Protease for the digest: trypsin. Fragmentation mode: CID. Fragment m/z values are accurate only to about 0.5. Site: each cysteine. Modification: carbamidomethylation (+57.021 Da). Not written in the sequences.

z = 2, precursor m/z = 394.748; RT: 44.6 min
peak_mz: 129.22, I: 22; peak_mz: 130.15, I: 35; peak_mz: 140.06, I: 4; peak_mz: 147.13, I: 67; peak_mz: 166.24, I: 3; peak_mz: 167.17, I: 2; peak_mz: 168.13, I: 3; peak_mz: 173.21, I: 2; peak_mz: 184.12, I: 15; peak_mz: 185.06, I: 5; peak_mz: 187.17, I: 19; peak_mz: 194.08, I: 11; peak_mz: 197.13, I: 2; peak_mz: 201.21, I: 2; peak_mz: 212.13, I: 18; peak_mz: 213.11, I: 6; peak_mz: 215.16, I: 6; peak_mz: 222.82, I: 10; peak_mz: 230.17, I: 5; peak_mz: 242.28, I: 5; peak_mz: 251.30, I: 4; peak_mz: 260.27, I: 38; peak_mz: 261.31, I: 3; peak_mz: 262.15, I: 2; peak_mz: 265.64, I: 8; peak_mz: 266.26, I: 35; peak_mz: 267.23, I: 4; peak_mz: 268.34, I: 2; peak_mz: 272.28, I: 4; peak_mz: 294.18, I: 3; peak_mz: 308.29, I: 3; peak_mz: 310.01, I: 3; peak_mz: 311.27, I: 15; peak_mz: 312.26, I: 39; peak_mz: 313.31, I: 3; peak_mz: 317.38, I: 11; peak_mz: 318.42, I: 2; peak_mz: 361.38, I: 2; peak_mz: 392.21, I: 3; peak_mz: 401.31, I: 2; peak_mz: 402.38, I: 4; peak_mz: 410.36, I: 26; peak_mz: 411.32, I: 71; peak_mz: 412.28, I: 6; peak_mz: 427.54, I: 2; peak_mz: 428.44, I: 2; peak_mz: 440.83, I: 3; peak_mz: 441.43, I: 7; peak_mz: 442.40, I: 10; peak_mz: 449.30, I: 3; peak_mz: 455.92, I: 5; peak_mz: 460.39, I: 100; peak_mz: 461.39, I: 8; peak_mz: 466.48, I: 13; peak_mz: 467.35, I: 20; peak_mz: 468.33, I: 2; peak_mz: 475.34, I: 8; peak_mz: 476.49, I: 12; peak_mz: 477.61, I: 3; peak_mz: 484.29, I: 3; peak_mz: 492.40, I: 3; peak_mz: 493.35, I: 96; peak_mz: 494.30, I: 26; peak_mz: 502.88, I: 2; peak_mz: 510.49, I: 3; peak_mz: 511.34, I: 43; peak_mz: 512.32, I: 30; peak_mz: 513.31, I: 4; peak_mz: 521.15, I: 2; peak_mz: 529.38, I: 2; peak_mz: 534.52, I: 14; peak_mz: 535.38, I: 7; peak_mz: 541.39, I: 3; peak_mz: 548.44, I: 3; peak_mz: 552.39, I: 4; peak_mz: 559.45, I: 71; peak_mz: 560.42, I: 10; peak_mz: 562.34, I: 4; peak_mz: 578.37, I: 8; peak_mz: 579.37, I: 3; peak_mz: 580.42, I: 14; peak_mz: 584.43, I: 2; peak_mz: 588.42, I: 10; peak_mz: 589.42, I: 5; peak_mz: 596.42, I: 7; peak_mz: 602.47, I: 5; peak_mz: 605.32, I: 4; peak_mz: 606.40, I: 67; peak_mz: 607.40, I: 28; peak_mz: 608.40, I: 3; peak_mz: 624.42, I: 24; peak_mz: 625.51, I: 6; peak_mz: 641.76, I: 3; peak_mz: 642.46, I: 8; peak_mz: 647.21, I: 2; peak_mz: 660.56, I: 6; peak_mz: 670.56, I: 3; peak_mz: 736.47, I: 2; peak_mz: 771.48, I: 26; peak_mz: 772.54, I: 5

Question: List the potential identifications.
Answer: QTVVTIK (prob. 0.99)

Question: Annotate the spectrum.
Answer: 129.22 = y1-18, 147.13 = y1, 212.13 = b2-18, 230.17 = b2, 242.28 = y2-18, 260.27 = y2, 311.27 = b3-18, 312.26 = b3-17, 361.38 = y3, 410.36 = b4-18, 442.40 = y4-18, 460.39 = y4, 461.39 = y4 isotope, 511.34 = b5-18, 529.38 = b5, 541.39 = y5-18, 559.45 = y5, 560.42 = y5 isotope, 624.42 = b6-18, 642.46 = b6, 660.56 = y6

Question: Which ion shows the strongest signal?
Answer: The annotation at m/z 460.39 is y4, which stands for the last 4 residues (VTIK), charge 1+.

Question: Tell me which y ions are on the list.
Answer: y1, y2, y3, y4, y5 and y6.

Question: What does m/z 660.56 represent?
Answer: The ion y6 gives the peak at m/z 660.56; it corresponds to the last 6 residues (TVVTIK), charge 1+.